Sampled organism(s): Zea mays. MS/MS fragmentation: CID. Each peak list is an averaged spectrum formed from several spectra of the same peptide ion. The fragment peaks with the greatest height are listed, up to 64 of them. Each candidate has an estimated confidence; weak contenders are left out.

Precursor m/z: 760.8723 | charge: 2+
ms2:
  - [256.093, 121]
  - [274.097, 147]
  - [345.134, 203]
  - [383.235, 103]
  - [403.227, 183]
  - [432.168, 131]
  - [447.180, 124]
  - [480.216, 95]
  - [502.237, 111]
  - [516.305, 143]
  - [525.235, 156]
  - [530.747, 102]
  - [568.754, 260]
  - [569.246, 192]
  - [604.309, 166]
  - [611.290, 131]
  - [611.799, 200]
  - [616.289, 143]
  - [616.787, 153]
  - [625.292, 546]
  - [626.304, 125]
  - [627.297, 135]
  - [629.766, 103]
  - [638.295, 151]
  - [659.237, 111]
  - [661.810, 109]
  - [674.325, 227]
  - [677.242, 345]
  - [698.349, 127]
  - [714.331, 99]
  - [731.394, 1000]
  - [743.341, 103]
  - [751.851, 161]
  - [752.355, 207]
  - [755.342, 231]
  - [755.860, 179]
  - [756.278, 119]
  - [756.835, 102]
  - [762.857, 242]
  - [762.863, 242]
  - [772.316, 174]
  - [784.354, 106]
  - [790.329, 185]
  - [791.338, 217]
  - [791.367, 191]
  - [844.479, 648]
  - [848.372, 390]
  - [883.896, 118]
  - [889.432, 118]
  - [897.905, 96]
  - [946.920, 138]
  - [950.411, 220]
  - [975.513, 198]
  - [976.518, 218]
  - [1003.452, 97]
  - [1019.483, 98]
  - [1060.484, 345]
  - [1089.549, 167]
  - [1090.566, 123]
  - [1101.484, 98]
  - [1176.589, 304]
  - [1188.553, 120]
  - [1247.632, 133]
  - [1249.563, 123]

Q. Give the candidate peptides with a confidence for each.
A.
- DSAASNMLSQLQQK	very strong

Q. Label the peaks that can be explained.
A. [(403.227, "y3"), (516.305, "y4"), (731.394, "y6"), (844.479, "y7"), (975.513, "y8"), (1089.549, "y9"), (1176.589, "y10"), (1247.632, "y11"), (274.097, "b3"), (345.134, "b4"), (432.168, "b5"), (677.242, "b7"), (790.329, "b8"), (256.093, "b3-H2O"), (659.237, "b7-H2O"), (772.316, "b8-H2O"), (1101.484, "b11-NH3"), (751.851, "p-H2O(2+)"), (752.355, "p-NH3(2+)"), (976.518, "y8 13C"), (1090.566, "y9 13C")]